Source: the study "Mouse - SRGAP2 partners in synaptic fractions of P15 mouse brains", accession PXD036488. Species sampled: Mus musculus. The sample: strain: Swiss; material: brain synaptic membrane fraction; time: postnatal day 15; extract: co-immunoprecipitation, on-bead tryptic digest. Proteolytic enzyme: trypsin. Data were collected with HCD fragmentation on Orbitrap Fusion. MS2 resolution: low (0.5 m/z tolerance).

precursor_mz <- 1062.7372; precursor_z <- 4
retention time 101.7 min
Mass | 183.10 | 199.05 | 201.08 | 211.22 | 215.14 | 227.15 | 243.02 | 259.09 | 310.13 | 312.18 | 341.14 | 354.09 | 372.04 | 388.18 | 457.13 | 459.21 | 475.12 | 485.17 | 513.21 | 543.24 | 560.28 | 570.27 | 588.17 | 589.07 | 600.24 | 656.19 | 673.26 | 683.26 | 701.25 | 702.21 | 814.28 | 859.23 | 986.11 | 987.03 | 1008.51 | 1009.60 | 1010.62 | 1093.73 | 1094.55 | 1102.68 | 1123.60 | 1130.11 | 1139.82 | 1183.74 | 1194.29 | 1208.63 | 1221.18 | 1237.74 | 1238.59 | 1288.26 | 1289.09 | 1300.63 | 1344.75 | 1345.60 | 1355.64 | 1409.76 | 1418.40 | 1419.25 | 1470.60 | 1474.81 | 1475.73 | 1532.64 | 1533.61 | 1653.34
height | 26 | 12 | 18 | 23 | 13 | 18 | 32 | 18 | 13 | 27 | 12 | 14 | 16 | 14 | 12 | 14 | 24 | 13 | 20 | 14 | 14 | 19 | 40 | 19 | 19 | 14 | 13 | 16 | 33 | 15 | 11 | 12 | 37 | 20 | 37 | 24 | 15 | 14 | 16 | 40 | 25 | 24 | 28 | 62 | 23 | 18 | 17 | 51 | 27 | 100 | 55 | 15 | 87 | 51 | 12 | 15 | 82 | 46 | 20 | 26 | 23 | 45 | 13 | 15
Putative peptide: LSEEEILENQDLFLTSEATDYGRQLHDDYFYHDEL - fairly high, 90%
Calculated monoisotopic mass: 4246.9131 Da | Error: +1.5 ppm | Share of listed intensity explained: 51% | Bond coverage: 15 of 34 | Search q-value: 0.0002 | Source protein: Reticulocalbin-2 (Rcn2, Q8BP92) | Location: 286-320 | Protein's organism: Mus musculus | Observed mass: 4246.920 Da
Peak assignments: 1288.26 [y21^2], 1344.75 [y22^2], 1418.40 [y23^2], 1237.74 [y20^2], 1532.64 [y25^2], 588.17 [b5], 1102.68 [y27^3], 986.11 [y15^2 or y7], 701.25 [b6], 312.18 [b3-H2O], 183.10 [b2-H2O], 1474.81 [y24^2], 1194.29 [y19^2], 513.21 [y4], 570.27 [b5-H2O], 589.07 [b5 isotope], 201.08 [b2], 1221.18 [b21^2 or y30^3], 683.26 [b6-H2O], 1300.63 [b11], 702.21 [b6 isotope], 1653.34 [y27^2], 459.21 [b4], 1093.73 [y17^2], 560.28 [a5], 673.26 [a6], 859.23 [y21^3], 814.28 [b7]